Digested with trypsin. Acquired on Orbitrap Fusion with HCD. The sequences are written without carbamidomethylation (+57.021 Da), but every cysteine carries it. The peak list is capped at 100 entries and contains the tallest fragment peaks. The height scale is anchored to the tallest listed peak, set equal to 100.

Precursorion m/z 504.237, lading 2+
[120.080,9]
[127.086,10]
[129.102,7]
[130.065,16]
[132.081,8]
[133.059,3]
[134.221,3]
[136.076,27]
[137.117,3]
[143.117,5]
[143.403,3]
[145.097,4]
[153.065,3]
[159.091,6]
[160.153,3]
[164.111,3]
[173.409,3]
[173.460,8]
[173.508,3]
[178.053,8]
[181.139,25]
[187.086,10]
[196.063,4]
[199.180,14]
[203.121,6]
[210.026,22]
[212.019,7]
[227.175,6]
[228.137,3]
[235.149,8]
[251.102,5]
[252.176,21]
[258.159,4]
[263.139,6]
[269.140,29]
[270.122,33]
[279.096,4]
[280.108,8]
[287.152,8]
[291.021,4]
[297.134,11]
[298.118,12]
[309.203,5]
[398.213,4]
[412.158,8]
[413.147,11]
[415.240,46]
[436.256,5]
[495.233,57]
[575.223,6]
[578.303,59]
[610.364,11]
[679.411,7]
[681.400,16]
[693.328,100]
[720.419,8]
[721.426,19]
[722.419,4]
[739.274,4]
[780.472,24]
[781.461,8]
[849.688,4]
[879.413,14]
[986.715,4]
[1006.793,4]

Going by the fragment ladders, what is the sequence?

Precursor record: m/z 504.237 | charge 2+ | neutral mass 1006.459 Da.

The y ions, taken from the C-terminus, build up from water plus a proton (19.018):
y1 181.139: +162.121 = R(+6.02)
y2 252.176: +71.037 = A
y3 415.240: +163.064 = Y
y4 578.303: +163.063 = Y
y5 693.328: +115.025 = D
y6 879.413: +186.085 = W
From the final y ion to the whole peptide (MH+): 128.05 = Q

QWDYYAR[+6.0201], calculated mass 1006.460 Da, is the peptide that was matched.

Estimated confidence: very strong, 99%
Explained peaks: 136.08 = immonium Y, 159.09 = immonium W, 164.11 = y1-NH3, 181.14 = y1, 235.15 = y2-NH3, 251.10 = DY-CO internal, 252.18 = y2, 279.10 = DY internal, 287.15 = a2, 297.13 = b2-H2O, 298.12 = b2-NH3, 398.21 = y3-NH3, 412.16 = b3-H2O, 413.15 = b3-NH3, 415.24 = y3, 495.23 = precursor-H2O^2+, 575.22 = b4-H2O, 578.30 = y4, 693.33 = y5, 739.27 = b5-NH3, 879.41 = y6